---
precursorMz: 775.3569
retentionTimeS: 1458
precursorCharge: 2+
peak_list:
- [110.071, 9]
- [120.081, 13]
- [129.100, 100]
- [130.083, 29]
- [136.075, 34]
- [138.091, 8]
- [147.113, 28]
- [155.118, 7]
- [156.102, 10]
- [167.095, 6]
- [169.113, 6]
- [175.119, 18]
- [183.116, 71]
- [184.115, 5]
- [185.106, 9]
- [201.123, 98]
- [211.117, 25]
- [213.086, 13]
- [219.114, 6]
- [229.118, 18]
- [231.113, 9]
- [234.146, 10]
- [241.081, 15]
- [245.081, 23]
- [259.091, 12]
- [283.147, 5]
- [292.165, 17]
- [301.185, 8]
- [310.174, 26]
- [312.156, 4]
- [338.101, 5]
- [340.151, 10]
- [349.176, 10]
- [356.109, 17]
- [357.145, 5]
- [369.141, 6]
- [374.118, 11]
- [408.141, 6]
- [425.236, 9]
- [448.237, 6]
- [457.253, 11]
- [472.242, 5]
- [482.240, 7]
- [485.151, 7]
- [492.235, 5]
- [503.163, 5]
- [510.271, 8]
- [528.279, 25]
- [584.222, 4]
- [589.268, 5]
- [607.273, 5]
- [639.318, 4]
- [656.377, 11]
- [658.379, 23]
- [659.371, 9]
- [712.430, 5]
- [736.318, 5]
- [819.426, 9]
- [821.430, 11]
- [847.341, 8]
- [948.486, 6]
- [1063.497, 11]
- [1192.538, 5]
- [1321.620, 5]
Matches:
#1 EVEEDEYKAFYK: almost certain, 99%
Modifications: none; Monoisotopic mass: 1548.6984 Da; Mass error: +0.5 ppm; Intensity explained: 52%; Cleavages seen: 10 of 11; Protein match: Endoplasmin (Hsp90b1, P08113); Neutral mass: 1548.699 Da; Order taken from the database: E1-V2
Explained peaks: 147.113 [y1+] | 310.174 [y2+] | 457.253 [y3+] | 528.279 [y4+] | 656.377 [y5+] | 819.426 [y6+] | 948.486 [y7+] | 1063.497 [y8+] | 1192.538 [y9+] | 1321.620 [y10+] | 229.118 [b2+] | 129.100 [y1-H2O+] | 292.165 [y2-H2O+] | 510.271 [y4-H2O+] | 340.151 [b3-H2O+] | 584.222 [b5-H2O+] | 201.123 [a2+] | 356.109 [int EED-H2O] | 374.118 [int EED] | 408.141 [int DEY] | 503.163 [int EEDE] | 120.081 [imm. F] | 136.075 [imm. Y]

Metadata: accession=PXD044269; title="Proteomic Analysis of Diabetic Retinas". Species of origin: Mus musculus. Recorded for this sample: strain: C57BL/6J; material: retina; extract: global proteome (no glycan enrichment). The protease used was trypsin. Instrument for these spectra: LTQ Orbitrap Velos.